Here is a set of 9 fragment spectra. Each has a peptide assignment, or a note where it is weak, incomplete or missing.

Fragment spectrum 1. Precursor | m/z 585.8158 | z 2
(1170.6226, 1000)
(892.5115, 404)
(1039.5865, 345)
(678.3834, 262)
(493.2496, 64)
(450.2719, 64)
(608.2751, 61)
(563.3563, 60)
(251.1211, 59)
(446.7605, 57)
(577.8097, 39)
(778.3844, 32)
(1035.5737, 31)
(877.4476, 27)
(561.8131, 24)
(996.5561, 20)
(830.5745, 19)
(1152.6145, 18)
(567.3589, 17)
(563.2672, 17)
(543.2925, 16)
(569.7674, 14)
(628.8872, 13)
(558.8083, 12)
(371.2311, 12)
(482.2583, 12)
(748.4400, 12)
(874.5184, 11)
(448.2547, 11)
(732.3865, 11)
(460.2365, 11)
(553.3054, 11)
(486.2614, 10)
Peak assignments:
y4: 450.2719
y5: 563.3563
y6: 678.3834
y7: 892.5115
y7²⁺: 446.7605
y8: 1039.5865
b3: 493.2496
b4: 608.2751
b6: 778.3844
b7: 877.4476
a2: 251.1211
p: 1170.6226
Suggested sequence: MFK[hydroxyisobutyryl]DIGVFK, 0.90

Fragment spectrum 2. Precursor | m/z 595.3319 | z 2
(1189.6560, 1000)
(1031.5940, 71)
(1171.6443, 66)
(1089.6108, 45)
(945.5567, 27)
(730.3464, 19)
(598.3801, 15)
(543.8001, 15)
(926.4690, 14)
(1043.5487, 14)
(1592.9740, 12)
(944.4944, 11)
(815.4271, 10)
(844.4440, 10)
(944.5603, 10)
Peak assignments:
y7: 944.5603
y8: 1031.5940
b6: 730.3464
b8: 944.4944
b9: 1043.5487
b8-H2O: 926.4690
p: 1189.6560
Suggested sequence: TGSFK[Lactyl]HLTVK, 0.35

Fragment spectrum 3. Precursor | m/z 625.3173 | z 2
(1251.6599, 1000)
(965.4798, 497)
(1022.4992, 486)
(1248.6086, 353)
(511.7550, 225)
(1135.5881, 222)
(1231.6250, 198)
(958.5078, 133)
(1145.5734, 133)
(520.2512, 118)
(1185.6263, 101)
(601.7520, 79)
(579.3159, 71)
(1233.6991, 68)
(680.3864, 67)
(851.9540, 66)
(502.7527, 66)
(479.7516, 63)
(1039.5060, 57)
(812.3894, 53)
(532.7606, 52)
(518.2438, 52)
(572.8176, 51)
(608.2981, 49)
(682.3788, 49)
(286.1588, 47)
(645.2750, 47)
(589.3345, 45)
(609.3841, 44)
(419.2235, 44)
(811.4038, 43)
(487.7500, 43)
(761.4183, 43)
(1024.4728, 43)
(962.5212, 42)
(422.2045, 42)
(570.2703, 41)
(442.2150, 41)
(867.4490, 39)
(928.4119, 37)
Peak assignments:
y4: 579.3159
y6: 811.4038
y8: 965.4798
y9: 1022.4992
y9²⁺: 511.7550
y10: 1135.5881
b6: 570.2703
y9-CH4SO: 958.5078
y9-CH4SO²⁺: 479.7516
y9-H2O²⁺: 502.7527
b5-NH3: 422.2045
Suggested sequence: NLGPGMTK[hydroxyisobutyryl]M[Oxidation]AK, 0.65; or NLGPGMTKM[Oxidation]AK[hydroxyisobutyryl], 0.20
The site of the modification is ambiguous.

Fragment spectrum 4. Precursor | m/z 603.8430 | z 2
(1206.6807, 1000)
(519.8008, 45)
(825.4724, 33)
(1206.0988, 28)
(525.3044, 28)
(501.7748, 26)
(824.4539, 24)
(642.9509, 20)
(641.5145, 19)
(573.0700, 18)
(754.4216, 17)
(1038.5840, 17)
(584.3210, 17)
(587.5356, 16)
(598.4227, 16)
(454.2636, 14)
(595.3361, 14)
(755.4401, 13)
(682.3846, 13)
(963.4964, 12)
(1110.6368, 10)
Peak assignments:
y6: 682.3846
y8: 824.4539
y9: 1038.5840
y9²⁺: 519.8008
b4: 454.2636
b5: 525.3044
p-NH3²⁺: 595.3361
p: 1206.6807
Suggested sequence: PAK[hydroxyisobutyryl]AAVHLEGK, 0.40

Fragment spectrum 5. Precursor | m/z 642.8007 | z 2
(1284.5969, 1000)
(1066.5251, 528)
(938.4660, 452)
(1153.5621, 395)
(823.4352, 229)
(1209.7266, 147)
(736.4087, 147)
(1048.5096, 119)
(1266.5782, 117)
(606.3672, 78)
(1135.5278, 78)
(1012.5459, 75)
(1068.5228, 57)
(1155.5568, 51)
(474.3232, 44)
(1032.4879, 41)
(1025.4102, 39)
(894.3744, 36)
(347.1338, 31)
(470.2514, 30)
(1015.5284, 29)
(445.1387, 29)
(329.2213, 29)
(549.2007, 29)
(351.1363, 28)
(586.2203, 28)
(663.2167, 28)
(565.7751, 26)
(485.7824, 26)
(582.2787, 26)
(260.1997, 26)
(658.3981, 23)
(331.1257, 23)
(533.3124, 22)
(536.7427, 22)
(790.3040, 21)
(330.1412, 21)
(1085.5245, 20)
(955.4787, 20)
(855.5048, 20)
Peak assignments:
y2: 260.1997
y3: 474.3232
y5: 736.4087
y6: 823.4352
y7: 938.4660
y8: 1066.5251
y9: 1153.5621
b3: 347.1338
b5: 549.2007
b8: 1025.4102
y8-H2O: 1048.5096
y9-H2O: 1135.5278
b4-NH3: 445.1387
b6-NH3: 663.2167
p: 1284.5969
internal-SQD: 331.1257
Suggested sequence: MSQDSMMK[hydroxyisobutyryl]LK, 0.90

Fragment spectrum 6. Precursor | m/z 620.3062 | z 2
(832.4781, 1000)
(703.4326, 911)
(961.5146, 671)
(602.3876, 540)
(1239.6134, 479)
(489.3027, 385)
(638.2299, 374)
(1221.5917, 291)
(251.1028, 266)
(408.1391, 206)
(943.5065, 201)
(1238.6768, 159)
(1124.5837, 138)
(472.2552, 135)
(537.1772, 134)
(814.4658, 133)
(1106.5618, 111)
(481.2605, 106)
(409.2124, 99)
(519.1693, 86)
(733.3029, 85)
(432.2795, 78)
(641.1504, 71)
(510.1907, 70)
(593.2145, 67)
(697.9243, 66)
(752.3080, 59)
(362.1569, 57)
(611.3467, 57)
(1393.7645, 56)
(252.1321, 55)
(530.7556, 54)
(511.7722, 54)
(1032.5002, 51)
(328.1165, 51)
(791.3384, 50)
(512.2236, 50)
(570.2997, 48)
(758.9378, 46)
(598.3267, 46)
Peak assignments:
y3: 432.2795
y4: 489.3027
y5: 602.3876
y6: 703.4326
y7: 832.4781
y8: 961.5146
y8²⁺: 481.2605
y9: 1124.5837
b3: 408.1391
b4: 537.1772
b5: 638.2299
y7-H2O: 814.4658
y8-H2O: 943.5065
y8-H2O²⁺: 472.2552
y9-H2O: 1106.5618
b4-H2O: 519.1693
b6-H2O: 733.3029
a2: 251.1028
p: 1239.6134
Suggested sequence: DYEETIGK[hydroxyisobutyryl]AK, 0.70; or DYEETIGKAK[hydroxyisobutyryl], 0.20
The site of the modification is ambiguous.

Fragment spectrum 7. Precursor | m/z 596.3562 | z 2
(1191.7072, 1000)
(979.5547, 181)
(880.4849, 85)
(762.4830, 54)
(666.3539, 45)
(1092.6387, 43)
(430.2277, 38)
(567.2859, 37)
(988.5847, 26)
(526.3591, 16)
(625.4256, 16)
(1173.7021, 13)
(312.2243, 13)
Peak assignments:
y4: 430.2277
y5: 567.2859
y6: 666.3539
y7: 880.4849
y8: 979.5547
y9: 1092.6387
b3: 312.2243
b4: 526.3591
b5: 625.4256
b6: 762.4830
b8: 988.5847
p: 1191.7072
Suggested sequence: VLVK[hydroxyisobutyryl]VHPEGK, 0.90

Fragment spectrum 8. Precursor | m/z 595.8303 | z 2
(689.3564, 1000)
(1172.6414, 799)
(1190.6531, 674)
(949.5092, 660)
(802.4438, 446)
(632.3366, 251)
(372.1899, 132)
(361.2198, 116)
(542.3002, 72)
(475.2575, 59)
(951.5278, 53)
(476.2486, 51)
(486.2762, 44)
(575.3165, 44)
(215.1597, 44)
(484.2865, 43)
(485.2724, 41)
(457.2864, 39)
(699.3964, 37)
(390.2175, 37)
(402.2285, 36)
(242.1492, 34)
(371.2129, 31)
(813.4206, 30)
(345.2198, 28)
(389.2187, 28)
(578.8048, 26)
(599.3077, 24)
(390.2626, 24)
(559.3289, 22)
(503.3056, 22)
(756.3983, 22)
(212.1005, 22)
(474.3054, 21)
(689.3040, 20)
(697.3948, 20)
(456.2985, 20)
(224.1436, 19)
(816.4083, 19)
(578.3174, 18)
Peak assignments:
y2: 361.2198
y3: 476.2486
y4: 575.3165
y5: 632.3366
y6: 689.3564
y7: 802.4438
y8: 949.5092
y8²⁺: 475.2575
b2: 242.1492
b3: 389.2187
b5: 559.3289
b2-H2O: 224.1436
b3-H2O: 371.2129
b3-NH3: 372.1899
b4-H2O: 484.2865
b4-NH3: 485.2724
b5-NH3: 542.3002
b7-H2O: 697.3948
b8-NH3: 813.4206
p: 1190.6531
Suggested sequence: QIFLGGVDK[Carboxymethyl]R, 0.75

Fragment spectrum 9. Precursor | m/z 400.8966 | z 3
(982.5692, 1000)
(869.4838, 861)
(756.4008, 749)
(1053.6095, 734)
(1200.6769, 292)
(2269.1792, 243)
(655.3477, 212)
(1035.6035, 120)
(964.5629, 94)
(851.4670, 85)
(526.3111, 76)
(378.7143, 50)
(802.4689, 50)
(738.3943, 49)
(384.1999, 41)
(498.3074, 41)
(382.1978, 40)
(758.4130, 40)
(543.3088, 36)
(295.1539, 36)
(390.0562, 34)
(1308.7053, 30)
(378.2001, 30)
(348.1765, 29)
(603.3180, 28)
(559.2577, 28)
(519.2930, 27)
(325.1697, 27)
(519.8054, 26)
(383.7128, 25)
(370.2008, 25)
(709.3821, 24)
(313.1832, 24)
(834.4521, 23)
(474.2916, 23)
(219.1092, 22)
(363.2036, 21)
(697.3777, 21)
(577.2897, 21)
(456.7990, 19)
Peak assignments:
y3: 526.3111
y4: 655.3477
y5: 756.4008
y6: 869.4838
y7: 982.5692
y8: 1053.6095
y2-NH3: 295.1539
y5-H2O: 738.3943
y6-H2O: 851.4670
y7-H2O: 964.5629
y8-H2O: 1035.6035
p: 1200.6769
Suggested sequence: FAILTEK[hydroxyisobutyryl]HR, 0.90

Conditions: Sample organism: Mus musculus. The sample was digested using trypsin. The spectra were recorded on timsTOF Pro. Fragments with a clear isotope pattern were recalculated as singly charged ions.